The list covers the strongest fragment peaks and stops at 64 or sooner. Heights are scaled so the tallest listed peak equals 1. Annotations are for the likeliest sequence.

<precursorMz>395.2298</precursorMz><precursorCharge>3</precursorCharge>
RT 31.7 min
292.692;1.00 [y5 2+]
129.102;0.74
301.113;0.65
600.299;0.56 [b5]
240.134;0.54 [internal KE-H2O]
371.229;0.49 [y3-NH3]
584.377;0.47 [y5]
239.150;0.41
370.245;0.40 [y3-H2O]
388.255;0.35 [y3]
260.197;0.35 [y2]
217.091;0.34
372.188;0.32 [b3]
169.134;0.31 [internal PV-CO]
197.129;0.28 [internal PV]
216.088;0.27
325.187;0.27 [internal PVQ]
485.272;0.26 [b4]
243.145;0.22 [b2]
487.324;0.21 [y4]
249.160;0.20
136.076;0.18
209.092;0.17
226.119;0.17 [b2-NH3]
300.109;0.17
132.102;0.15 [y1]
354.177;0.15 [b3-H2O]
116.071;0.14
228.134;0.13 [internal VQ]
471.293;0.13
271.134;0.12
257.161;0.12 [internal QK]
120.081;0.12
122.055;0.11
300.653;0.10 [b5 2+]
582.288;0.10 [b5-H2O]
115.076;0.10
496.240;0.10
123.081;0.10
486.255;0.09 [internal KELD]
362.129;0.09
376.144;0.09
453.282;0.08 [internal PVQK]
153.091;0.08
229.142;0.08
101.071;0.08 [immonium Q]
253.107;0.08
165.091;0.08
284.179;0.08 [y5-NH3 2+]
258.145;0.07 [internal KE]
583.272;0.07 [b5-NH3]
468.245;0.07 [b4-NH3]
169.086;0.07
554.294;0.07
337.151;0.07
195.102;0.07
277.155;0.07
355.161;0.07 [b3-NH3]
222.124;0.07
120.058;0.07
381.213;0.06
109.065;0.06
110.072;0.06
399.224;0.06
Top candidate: NKELDPVQKL
Reliability: high
Close rivals: none
Modifications: none; Molecular formula: C52H90N14O17; Theoretical neutral mass: 1182.6608 Da; Matched intensity: 59%; Backbone bonds with an ion: 8 of 9; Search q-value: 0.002; Observed mass: 1182.668 Da; Residues the ladder does not order: N1-K2

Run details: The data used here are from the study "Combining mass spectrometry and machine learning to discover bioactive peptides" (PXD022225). The sample was obtained from Mus musculus. Experimental condition: material: brain; strain: C57BL/KS; genotype: Lepr db/+; health: lean control; time: age 15 weeks. Digestion: none; peptides measured without protease treatment. Fragmentation used: HCD.